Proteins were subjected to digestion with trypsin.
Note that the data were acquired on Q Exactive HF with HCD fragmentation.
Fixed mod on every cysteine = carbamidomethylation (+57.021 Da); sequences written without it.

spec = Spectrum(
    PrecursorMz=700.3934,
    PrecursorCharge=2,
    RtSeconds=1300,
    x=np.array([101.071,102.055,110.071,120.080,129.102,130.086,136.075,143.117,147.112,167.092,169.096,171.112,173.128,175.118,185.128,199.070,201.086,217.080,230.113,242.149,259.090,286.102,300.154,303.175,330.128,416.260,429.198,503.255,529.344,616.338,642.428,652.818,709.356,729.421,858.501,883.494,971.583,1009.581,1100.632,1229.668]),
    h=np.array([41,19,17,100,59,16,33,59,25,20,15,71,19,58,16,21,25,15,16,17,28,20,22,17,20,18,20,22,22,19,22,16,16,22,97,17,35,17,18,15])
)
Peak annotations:
- 175.118: y1
- 303.175: y2
- 416.260: y3
- 529.344: y4
- 642.428: y5
- 858.501: y7
- 971.583: y8
- 1100.632: y9
- 1229.668: y10
- 171.112: b2
- 300.154: b3
- 429.198: b4
- 143.117: a2
- 199.070: int SE-H2O
- 201.086: int AE
- 217.080: int SE
- 242.149: int LQ
- 259.090: int EE
- 330.128: int AEE
- 101.071: immonium Q
- 102.055: immonium E
Match: VAEEISEILLQR
Chance of being right: 99%
Mods: none
Formula: C61H106N16O21
Monoisotopic mass: 1398.7718 Da
Error: +0.3 ppm
Explained intensity: 58%
Bonds covered: 9 of 11
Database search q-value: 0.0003
Order taken from the database: V1-A2, S6-E7